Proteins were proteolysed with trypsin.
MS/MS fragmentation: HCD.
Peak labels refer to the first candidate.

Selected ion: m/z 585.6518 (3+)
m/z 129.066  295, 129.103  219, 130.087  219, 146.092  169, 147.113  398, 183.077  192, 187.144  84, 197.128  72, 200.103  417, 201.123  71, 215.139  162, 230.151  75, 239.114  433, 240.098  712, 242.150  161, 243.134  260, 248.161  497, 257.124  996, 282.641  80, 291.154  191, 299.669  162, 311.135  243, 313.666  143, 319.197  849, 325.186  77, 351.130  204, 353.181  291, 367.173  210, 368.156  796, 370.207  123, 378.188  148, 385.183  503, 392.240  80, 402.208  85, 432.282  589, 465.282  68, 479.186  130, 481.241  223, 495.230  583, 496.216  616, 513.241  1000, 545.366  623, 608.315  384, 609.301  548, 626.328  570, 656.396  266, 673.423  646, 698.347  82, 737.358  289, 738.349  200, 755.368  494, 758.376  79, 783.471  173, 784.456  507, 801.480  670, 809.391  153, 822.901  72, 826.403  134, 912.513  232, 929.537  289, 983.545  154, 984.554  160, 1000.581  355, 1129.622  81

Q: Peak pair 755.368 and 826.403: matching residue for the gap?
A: The match is alanine (A): gap 71.035, residue mass 71.037.

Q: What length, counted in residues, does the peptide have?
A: It has 15 residues.

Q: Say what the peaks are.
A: {"y1+": 147.113, "y2+": 248.161, "y3+": 319.197, "y4+": 432.282, "y5+": 545.366, "y6+": 673.423, "y7+": 801.480, "y8+": 929.537, "y9+": 1000.581, "y10+": 1129.622, "b2+": 257.124, "b3+": 385.183, "b4+": 513.241, "b5+": 626.328, "b6+": 755.368, "b7+": 826.403, "y1-H2O+": 129.103, "y1-NH3+": 130.087, "y2-H2O+": 230.151, "y6-NH3+": 656.396, "y7-H2O+": 783.471, "y7-NH3+": 784.456, "y7-H2O++": 392.240, "y8-NH3+": 912.513, "y9-NH3+": 983.545, "b2-H2O+": 239.114, "b2-NH3+": 240.098, "b3-H2O+": 367.173, "b3-NH3+": 368.156, "b4-H2O+": 495.230, "b4-NH3+": 496.216, "b5-H2O+": 608.315, "b5-NH3+": 609.301, "b6-H2O+": 737.358, "b6-NH3+": 738.349, "internal AQ": 200.103, "internal IE-CO": 215.139, "internal QI": 242.150, "internal IE": 243.134, "internal QQI": 370.207, "y9-NH3+ 13C": 984.554}

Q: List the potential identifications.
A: QQQQIEAQQQLLATK
How sure: secure
Other possibilities: none

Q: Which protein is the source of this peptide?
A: Apoptosis-stimulating of p53 protein 2 (TP53BP2, Q13625), residues 138 to 152.